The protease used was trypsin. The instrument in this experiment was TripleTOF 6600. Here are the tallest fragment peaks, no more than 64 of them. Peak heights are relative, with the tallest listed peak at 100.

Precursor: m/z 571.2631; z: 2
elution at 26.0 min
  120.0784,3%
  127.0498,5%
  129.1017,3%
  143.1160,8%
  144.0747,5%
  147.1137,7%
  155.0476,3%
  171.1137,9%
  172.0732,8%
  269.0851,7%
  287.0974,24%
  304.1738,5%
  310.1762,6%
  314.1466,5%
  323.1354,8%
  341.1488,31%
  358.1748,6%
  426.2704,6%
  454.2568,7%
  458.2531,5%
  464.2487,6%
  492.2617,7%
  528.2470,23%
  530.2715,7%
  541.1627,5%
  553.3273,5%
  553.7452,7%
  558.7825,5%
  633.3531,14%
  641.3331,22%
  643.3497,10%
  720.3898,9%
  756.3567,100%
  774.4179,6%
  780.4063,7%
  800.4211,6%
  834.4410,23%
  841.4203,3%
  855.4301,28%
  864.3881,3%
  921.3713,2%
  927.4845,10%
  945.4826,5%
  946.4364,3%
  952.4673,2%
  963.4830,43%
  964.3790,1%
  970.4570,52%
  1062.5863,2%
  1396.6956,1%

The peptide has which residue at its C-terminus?
Residue: lysine (K).

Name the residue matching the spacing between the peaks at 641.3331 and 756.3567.
The peaks are 115.0236 apart, matching aspartate (D) with residue mass 115.0269.

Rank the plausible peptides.
GNDVDLSMYK - near certain

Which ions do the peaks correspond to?
mz,ion
129.1017,y1-H2O
144.0747,a2
147.1137,y1
155.0476,b2-NH3
172.0732,b2
269.0851,b3-H2O
287.0974,b3
310.1762,y2
528.2470,y4
641.3331,y5
756.3567,y6
855.4301,y7
970.4570,y8

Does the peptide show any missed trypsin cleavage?
Missed cleavages: none.

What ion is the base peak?
m/z 756.3567 is assigned as y6, that is, the last 6 residues (DLSMYK), charge 1+.